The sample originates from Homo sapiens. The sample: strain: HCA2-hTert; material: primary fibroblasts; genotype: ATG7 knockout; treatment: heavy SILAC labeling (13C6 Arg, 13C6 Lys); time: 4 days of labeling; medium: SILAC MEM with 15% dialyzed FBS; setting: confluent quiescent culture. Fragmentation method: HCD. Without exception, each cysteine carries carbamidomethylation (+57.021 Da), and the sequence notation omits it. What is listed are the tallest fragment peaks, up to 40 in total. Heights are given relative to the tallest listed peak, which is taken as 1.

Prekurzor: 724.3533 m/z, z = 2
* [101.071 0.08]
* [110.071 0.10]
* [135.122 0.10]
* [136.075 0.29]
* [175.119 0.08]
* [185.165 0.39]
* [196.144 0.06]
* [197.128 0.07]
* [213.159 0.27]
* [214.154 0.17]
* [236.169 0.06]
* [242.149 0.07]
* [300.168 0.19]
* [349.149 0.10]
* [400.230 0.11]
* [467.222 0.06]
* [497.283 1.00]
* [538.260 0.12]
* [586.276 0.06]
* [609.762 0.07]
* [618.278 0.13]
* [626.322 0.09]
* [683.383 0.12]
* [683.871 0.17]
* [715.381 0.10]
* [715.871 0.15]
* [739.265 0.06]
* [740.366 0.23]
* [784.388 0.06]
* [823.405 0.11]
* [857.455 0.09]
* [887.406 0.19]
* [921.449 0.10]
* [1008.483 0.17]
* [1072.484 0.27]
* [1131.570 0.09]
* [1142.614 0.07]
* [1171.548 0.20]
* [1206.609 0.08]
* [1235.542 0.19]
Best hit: LVYGQM(+15.99)NEPPGAR (confident)
PTMs: oxidation on M6 | Theoretical neutral mass: 1446.6925 Da | Explained intensity: 66% | Organism: Homo sapiens | Observed mass: 1446.692 Da | Residues the ladder does not order: L1-V2, G4-Q5, P10-A12
Fragment ions:
y5: 497.283
a2: 185.165
imm Y: 136.075
b2: 213.159
y10: 1072.484
y7: 740.366
y11-CH4SO: 1171.548
y8: 887.406
y11: 1235.542
y10-CH4SO: 1008.483
y11²⁺: 618.278
y4: 400.230
y8-CH4SO: 823.405
internal YGQ: 349.149
y6: 626.322
imm Q: 101.071
y1: 175.119
y11-NH3²⁺: 609.762
y11-CH4SO²⁺: 586.276